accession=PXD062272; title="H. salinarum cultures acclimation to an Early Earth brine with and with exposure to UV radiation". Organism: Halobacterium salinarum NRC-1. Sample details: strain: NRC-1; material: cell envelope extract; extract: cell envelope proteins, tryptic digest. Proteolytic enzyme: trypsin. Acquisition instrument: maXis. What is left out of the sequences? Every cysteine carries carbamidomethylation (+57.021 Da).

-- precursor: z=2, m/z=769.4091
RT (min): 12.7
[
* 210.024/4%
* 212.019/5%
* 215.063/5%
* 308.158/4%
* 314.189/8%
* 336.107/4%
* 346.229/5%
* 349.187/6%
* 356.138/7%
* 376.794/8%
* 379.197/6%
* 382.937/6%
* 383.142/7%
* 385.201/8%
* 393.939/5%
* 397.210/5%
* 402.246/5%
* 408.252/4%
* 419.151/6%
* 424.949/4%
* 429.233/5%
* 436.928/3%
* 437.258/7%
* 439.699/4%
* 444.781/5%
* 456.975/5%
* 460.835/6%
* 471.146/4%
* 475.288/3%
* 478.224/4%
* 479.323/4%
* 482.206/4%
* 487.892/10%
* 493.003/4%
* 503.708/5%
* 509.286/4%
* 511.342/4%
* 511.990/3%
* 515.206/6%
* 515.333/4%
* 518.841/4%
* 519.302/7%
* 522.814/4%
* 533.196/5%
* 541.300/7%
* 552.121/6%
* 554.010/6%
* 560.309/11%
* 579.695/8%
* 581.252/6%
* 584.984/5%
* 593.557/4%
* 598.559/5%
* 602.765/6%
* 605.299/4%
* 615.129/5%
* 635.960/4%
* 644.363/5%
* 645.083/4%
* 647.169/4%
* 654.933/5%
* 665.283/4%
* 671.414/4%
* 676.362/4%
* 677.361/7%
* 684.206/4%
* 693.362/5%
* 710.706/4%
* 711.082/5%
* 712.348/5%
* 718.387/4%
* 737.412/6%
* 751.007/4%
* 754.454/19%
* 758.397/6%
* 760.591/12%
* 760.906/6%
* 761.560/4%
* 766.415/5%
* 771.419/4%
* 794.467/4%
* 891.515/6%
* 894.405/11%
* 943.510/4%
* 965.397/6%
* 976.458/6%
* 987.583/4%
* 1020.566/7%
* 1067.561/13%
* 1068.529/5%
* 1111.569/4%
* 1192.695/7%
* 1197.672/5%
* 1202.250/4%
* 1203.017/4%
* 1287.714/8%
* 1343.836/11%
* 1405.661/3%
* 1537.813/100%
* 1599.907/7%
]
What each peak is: y5 = 515.333, y13-64(2+) = 644.363, y7 = 671.414, y13(2+) = 676.362, precursor-64(2+) = 737.412, y8-64 = 754.454, precursor-17(2+) = 760.906, y9-64 = 891.515, y13-64 = 1287.714, precursor = 1537.813
Ranking:
  SVPAVEHM[+15.9949]GVGLLGR (confidence 60%)
  anything else (confidence 40%)
Neutral mass: 1536.804 Da